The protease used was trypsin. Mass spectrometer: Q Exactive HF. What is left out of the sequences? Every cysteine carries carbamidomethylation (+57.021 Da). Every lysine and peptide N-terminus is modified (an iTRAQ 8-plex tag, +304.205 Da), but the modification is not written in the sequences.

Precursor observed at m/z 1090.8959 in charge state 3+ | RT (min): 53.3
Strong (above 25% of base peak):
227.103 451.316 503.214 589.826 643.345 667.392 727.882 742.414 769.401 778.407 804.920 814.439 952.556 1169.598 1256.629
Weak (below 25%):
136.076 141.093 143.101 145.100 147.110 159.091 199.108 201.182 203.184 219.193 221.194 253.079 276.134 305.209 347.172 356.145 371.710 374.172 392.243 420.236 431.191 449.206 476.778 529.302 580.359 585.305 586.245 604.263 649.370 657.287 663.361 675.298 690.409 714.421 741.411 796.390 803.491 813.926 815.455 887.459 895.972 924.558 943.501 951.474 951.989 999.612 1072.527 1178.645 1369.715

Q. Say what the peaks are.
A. y1 +K = 451.316, y2 +E = 580.359, y3 +S = 667.392, y5 +EF = 943.501, y7 +PE = 1169.598, y7++ = 585.305, y8 +S = 1256.629, y9 +L = 1369.715, b1 +S = 392.243, b2 +H = 529.302, b3 +N = 643.345, b4 +V = 742.414, b4++ = 371.710, b5++ +P = 420.236, b6 +L = 952.556, b6++ = 476.778, b8 +PE = 1178.645, b8++ = 589.826, b9++ +F = 663.361, b10++ +E = 727.882, b11++ +T = 778.407, b12++ +A = 813.926, b13++ +F = 887.459, b11-H2O++ = 769.401, b12-H2O++ = 804.920, a4 = 714.421, a6 = 924.558, int. PE-CO = 199.108, int. PE = 227.103, int. FQ = 276.134, int. AFQ = 347.172, int. PEE = 356.145, int. PEF = 374.172, int. FETA = 449.206, int. PEFE = 503.214, int. PEFET = 604.263, int. PEFETA = 675.298

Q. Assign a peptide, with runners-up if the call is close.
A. {"SHNVPLPEFETAFQLSPEEFSEK": 0.99}

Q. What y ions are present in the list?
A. y1, y2, y3, y5, y7, y8 and y9.

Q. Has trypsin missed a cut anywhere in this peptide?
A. The peptide contains none.

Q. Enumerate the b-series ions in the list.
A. b1, b2, b3, b4, b5, b6, b8, b9, b10, b11, b12 and b13.